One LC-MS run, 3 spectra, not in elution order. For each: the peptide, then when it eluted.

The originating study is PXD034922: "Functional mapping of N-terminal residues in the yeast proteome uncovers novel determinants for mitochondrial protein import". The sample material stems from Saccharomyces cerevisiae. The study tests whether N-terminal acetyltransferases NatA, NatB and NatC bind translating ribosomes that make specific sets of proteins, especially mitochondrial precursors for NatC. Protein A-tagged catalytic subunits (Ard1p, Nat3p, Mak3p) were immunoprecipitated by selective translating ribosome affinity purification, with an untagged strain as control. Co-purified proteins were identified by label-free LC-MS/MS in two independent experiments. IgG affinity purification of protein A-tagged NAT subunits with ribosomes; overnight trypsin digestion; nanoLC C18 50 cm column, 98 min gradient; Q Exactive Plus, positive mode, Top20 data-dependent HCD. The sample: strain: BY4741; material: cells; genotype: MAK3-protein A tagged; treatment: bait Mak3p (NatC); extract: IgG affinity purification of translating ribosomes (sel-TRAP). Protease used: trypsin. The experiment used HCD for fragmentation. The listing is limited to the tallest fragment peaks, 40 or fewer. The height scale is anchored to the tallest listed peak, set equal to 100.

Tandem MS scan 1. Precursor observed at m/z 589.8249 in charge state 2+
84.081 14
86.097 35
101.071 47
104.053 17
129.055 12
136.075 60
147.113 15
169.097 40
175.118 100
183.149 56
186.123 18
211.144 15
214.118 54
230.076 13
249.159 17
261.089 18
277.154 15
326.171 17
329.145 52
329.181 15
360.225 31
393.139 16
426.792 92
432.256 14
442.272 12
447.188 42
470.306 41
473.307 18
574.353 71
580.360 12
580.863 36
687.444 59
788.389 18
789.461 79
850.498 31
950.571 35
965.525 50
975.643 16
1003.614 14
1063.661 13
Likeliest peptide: VNDYLTINVK (secure, 99%)
Peak identities:
y5	574.353
immonium Y	136.075
y6	687.444
b2	214.118
b3	329.145
y8	965.525
immonium L/I	86.097
y7	850.498
y3	360.225
y4	473.307
a2	186.123
int. NDY	393.139
int. TIN	329.181
y1	147.113
immonium K-NH3	84.081
Recorded at 40.7 min

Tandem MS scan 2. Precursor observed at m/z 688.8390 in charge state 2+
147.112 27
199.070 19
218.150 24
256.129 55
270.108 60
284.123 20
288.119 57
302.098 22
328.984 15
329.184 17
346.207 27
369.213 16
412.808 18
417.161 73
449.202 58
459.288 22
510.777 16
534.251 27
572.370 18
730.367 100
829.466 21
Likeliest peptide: [+42.0106]-SSAEMEQLLQAK (secure, 99%)
Peak identities:
b4	417.161
b3-H2O	270.108
b3	288.119
y3	346.207
y1	147.112
y2	218.150
y4	459.288
y7	829.466
b2-H2O	199.070
y5	572.370
y3-NH3	329.184
Recorded at 61.1 min

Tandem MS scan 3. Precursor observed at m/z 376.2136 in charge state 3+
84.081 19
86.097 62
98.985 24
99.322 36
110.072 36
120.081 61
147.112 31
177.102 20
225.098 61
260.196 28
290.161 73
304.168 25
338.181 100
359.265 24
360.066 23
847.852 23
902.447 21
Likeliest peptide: HSLPEGFVLK (secure, 99%)
Peak identities:
b3	338.181
immonium L/I	86.097
b2	225.098
immonium F	120.081
immonium H	110.072
y1	147.112
y2	260.196
int. GFV	304.168
y3	359.265
immonium K-NH3	84.081
Recorded at 33.1 min